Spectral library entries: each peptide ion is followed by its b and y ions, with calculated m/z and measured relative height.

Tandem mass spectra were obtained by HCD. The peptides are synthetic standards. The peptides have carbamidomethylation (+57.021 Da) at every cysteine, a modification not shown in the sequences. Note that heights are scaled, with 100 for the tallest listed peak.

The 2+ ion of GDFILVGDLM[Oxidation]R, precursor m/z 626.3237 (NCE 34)
320.124; 100.0 "b3"
607.287; 90.5 "y5"
819.439; 77.4 "y7"
706.355; 74.1 "y6"
433.208; 38.4 "b4"
175.119; 25.1 "y1"
435.238; 22.6 "y3"
932.523; 10.7 "y8"
546.292; 9.5 "b5"
550.265; 8.8 "y4"
173.056; 8.0 "b2"
322.154; 3.4 "y2"

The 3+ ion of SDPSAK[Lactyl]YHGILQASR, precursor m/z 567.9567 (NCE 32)
750.402; 100.0 "y13++"
701.875; 82.1 "y12++"
744.436; 40.1 "y7"
203.066; 32.5 "b2"
658.359; 30.8 "y11++"
175.119; 29.3 "y1"
441.251; 21.0 "y8++"
1044.558; 18.8 "y9"
622.841; 18.5 "y10++"
881.495; 16.1 "y8"
461.247; 14.3 "y4"
687.415; 13.1 "y6"
522.783; 10.6 "y9++"
333.188; 9.2 "y3"
262.151; 8.6 "y2"
287.669; 2.4 "y5++"
764.376; 1.5 "b14++"
344.211; 1.2 "y6++"
685.341; 1.1 "b12++"
658.304; 1.0 "b6"
372.722; 1.0 "y7++"
1015.448; 0.4 "b9"
1244.675; 0.2 "y10"
821.368; 0.2 "b7"

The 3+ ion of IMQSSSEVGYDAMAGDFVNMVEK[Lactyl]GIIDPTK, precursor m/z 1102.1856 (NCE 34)
345.213; 100.0 "y3"
743.430; 50.0 "y7"
460.240; 43.6 "y4"
1171.657; 32.6 "y10"
1072.589; 31.2 "y9"
1416.740; 29.8 "y12"
943.546; 26.1 "y8"
573.324; 22.6 "y5"
248.160; 13.5 "y2"
862.398; 12.3 "b8"
1302.697; 11.7 "y11"
147.113; 10.9 "y1"
686.408; 10.7 "y6"
1268.546; 10.0 "b12"
245.132; 8.6 "b2"
1515.809; 8.6 "y13"
763.329; 7.7 "b7"
373.190; 7.6 "b3"
1197.509; 6.4 "b11"
919.419; 5.9 "b9"
1834.926; 5.4 "y16"
1082.482; 5.4 "b10"
547.254; 3.0 "b5"

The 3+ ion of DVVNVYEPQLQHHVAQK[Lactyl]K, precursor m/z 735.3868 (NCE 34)
693.386; 100.0 "y11++"
215.103; 81.5 "b2"
147.113; 75.1 "y1"
839.439; 35.5 "y13++"
347.229; 34.4 "y2"
314.171; 34.2 "b3"
428.214; 33.8 "b4"
1385.765; 33.8 "y11"
546.325; 21.0 "y4"
919.511; 20.4 "y7"
475.287; 19.3 "y3"

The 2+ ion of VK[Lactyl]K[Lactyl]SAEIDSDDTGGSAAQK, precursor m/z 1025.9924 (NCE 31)
300.192; 100.0 "b2"
500.308; 69.9 "b3"
1151.481; 55.0 "y12"
1551.677; 38.2 "y16"
1264.565; 37.2 "y13"
1036.454; 31.2 "y11"
1464.645; 23.6 "y15"
1393.608; 22.4 "y14"
1751.793; 20.7 "y17"
719.368; 19.3 "y8"
618.321; 16.7 "y7"
587.340; 15.5 "b4"
787.420; 15.3 "b6"
346.208; 14.2 "y3"
949.422; 11.8 "y10"
876.400; 11.4 "y17++"
834.395; 11.4 "y9"
417.246; 9.3 "y4"
504.278; 8.2 "y5"
147.113; 7.9 "y1"
561.299; 7.2 "y6"
658.377; 6.9 "b5"
275.171; 6.9 "y2"
900.504; 5.6 "b7"
976.458; 4.2 "y18++"
1015.531; 3.4 "b8"
717.336; 0.9 "b12++"
817.873; 0.8 "b15++"
732.826; 0.8 "y15++"
774.357; 0.7 "b14++"
1217.590; 0.7 "b10"
1102.563; 0.4 "b9"
1904.872; 0.3 "b18"
1433.664; 0.2 "b12"
1705.776; 0.1 "b16"

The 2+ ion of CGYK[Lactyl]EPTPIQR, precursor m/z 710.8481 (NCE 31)
711.415; 100.0 "y6"
840.457; 21.3 "y7"
513.314; 15.6 "y4"
1040.573; 14.8 "y8"
175.119; 6.1 "y1"
303.178; 4.8 "y2"
614.362; 2.7 "y5"
1203.637; 2.2 "y9"
1260.658; 1.7 "y10"
520.790; 0.5 "y8++"
416.262; 0.3 "y3"
356.211; 0.2 "y6++"

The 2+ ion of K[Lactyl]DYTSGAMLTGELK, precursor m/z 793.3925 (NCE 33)
316.150; 100.0 "b2"
1006.524; 86.8 "y10"
1107.571; 63.5 "y11"
479.214; 60.9 "b3"
1270.635; 55.0 "y12"
919.492; 49.6 "y9"
547.309; 42.5 "y5"
446.261; 32.9 "y4"
260.197; 30.5 "y2"
1385.662; 28.6 "y13"
660.393; 27.2 "y6"
791.433; 23.1 "y7"
147.113; 17.8 "y1"
862.470; 13.4 "y8"
580.261; 7.3 "b4"
795.352; 3.7 "b7"
724.315; 2.7 "b6"
926.392; 1.3 "b8"
667.293; 1.3 "b5"
599.276; 1.3 "b11++"

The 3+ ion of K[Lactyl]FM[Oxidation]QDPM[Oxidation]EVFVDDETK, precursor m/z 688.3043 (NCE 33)
853.394; 100.0 "y7"
738.313; 86.8 "b5"
418.186; 46.4 "b6++"
607.257; 41.2 "y5"
706.325; 37.0 "y6"
147.113; 33.2 "y1"
952.462; 27.2 "y8"
1081.505; 22.9 "y9"
248.160; 20.1 "y2"
348.192; 19.4 "b2"
495.227; 18.8 "b3"
492.230; 18.0 "y4"
369.660; 17.8 "b5++"
982.401; 14.6 "b7"
623.286; 12.0 "b4"
491.704; 9.1 "b7++"
1111.443; 8.8 "b8"
663.300; 7.8 "y11++"
377.203; 7.8 "y3"
835.365; 6.3 "b6"
556.225; 6.0 "b8++"
1210.512; 5.5 "b9"

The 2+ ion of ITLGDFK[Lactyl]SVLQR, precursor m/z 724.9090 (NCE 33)
1121.595; 100.0 "y9"
1234.679; 59.2 "y10"
602.362; 56.1 "y5"
949.547; 43.8 "y7"
215.139; 34.8 "b2"
802.478; 32.6 "y6"
1064.573; 25.4 "y8"
175.119; 22.5 "y1"
1335.727; 19.1 "y11"
416.262; 19.0 "y3"
303.178; 12.4 "y2"
515.330; 10.4 "y4"
500.271; 2.9 "b5"

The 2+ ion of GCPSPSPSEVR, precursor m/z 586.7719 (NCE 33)
674.347; 100.0 "y6"
175.119; 13.5 "y1"
337.677; 9.8 "y6++"
490.262; 6.6 "y4"
499.197; 3.9 "b5"
274.187; 3.9 "y2"
403.230; 3.7 "y3"